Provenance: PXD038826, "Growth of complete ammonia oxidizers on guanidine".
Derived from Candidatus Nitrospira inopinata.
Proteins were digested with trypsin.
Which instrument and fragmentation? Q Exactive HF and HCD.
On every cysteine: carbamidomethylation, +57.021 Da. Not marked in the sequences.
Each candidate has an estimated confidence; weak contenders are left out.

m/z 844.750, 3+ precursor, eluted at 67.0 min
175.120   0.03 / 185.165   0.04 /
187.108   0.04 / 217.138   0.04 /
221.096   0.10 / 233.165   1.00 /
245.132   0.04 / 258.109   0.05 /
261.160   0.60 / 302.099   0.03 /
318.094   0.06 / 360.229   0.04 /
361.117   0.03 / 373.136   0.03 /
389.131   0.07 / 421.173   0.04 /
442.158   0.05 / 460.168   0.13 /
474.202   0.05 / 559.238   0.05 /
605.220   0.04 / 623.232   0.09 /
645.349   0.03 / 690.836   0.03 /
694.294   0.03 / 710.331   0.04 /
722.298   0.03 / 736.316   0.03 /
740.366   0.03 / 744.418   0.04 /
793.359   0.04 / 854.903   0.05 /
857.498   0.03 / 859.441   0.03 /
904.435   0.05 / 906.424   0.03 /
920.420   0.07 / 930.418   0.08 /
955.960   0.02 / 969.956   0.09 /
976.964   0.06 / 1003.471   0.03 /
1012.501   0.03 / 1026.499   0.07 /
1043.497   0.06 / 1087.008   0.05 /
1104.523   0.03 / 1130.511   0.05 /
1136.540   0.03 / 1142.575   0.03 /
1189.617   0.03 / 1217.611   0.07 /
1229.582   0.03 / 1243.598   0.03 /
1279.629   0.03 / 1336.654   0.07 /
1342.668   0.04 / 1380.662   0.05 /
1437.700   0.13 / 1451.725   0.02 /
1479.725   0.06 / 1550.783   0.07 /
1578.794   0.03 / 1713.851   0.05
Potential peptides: {"FLVSDDAAYITGHVLHVN(+0.98)GGMLMA": "90%"}
Modifications: deamidation on N18
Elemental formula: C113H174N28O34S2
Calculated monoisotopic mass: 2531.2189 Da
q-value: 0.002
Protein match: 3-oxoacyl-[acyl-carrier-protein] reductase (fabG, A0A0S4KU73)
Position in protein: 226-249
Organism: Candidatus Nitrospira
Neutral mass: 2531.228 Da
Identified fragments: 187.108 int VS, 217.138 int ML-CO, 221.096 y2+, 233.165 a2+, 245.132 int ML, 258.109 int DAA, 261.160 b2+, 302.099 int DDA, 318.094 int SDD, 360.229 b3+, 361.117 int N(+0.98)GGM, 373.136 int DDAA, 389.131 int SDDA, 421.173 int DAAY, 694.294 y7+, 793.359 y8+, 930.418 y9+, 976.964 y19-H2O++, 1043.497 y10+, 1087.008 y21++, 1136.540 y22++, 1142.575 y11+, 1279.629 y12+, 1336.654 y13+, 1437.700 y14+, 1550.783 y15+, 1713.851 y16+